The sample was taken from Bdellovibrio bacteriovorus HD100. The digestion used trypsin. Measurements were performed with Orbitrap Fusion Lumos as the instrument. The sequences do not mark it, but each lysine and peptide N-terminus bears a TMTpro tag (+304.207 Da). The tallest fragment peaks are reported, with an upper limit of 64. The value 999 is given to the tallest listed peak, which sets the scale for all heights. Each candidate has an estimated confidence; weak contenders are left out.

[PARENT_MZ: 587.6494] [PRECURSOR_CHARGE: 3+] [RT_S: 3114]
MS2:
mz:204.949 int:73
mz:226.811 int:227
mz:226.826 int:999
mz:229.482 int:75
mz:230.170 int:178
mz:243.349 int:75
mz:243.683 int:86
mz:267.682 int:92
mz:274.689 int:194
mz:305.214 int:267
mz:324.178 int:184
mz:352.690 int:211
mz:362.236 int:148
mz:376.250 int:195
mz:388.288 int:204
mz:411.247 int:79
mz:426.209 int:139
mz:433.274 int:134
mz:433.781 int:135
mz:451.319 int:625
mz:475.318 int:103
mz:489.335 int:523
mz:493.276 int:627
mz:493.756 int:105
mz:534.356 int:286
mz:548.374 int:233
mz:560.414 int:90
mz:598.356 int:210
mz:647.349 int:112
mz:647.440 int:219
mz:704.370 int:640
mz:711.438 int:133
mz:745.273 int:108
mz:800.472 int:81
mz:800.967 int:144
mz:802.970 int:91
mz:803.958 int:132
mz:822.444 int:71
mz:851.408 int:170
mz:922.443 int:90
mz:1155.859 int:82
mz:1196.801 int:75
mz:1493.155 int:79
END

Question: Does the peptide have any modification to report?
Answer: Yes. Mods: oxidation on M6 and oxidation on M10.

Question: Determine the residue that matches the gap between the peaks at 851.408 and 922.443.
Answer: The two peaks differ by 71.035; this matches alanine (A), residue mass 71.037.

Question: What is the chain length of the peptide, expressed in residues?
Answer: Residue count: 11.

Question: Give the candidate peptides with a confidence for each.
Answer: {"GMPGGM[Oxidation]AQLM[Oxidation]K": "confident, 99%"}

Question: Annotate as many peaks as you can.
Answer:
* 305.214 = intact tag
* 362.236 = b1
* 451.319 = y1
* 493.276 = b2
* 534.356 = y2-CH4SO
* 598.356 = y2
* 647.349 = b4
* 647.440 = y3-CH4SO
* 704.370 = b5
* 711.438 = y3
* 851.408 = b6
* 922.443 = b7

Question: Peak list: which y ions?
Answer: y1, y2 and y3.